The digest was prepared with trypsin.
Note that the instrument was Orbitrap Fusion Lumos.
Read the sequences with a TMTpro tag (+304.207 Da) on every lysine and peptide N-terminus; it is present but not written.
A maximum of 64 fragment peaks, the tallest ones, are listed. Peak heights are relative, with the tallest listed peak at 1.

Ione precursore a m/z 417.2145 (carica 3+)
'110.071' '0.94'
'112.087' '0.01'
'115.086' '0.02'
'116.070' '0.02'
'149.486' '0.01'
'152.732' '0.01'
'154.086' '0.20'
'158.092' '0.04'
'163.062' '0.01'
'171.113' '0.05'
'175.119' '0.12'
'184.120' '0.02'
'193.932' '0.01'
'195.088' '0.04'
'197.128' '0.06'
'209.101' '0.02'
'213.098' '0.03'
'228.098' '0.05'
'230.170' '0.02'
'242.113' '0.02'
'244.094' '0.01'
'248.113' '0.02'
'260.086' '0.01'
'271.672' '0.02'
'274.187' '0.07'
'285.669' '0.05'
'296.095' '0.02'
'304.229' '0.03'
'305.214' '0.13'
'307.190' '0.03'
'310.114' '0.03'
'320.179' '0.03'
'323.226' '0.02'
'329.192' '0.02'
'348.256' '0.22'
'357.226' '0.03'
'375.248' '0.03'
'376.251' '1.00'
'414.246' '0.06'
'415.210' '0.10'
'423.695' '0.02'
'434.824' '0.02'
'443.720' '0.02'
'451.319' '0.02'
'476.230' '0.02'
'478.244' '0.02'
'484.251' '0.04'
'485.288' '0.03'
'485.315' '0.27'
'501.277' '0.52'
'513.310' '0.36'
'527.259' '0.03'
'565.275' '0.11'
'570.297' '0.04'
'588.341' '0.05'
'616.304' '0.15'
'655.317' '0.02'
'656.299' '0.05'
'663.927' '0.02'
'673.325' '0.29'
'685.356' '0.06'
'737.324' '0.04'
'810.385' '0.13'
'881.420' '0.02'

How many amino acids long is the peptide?
Length: 9 residues.

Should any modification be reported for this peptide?
Yes (deamidation on N4 and oxidation on M7).

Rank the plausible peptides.
AHGN(deam)SGM(ox)VR (confidence 99%)

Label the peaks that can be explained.
* 175.12 = y1
* 274.19 = y2
* 478.24 = y4
* 565.28 = y5
* 737.32 = y7
* 376.25 = b1
* 513.31 = b2
* 285.67 = b3 2+
* 685.36 = b4
* 415.21 = b6 2+
* 158.09 = y1-NH3
* 357.23 = y3-CH4SO
* 414.25 = y4-CH4SO
* 501.28 = y5-CH4SO
* 616.30 = y6-CH4SO
* 673.33 = y7-CH4SO
* 810.39 = y8-CH4SO
* 348.26 = a1
* 485.32 = a2
* 195.09 = int(HG)
* 260.09 = int(GN(deam)S)
* 310.11 = int(HGN(deam))
* 110.07 = immonium H
* 112.09 = immonium R-NH3
* 305.21 = cleaved tag

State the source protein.
Large ribosomal subunit protein eL33 (Rpl35a, O55142), residues 77 to 85.

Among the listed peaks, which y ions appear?
y1, y2, y4, y5 and y7.

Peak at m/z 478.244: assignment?
That's y4 at m/z 478.244, in other words the last 4 residues (GMVR), charge 1+.

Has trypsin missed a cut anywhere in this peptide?
Zero.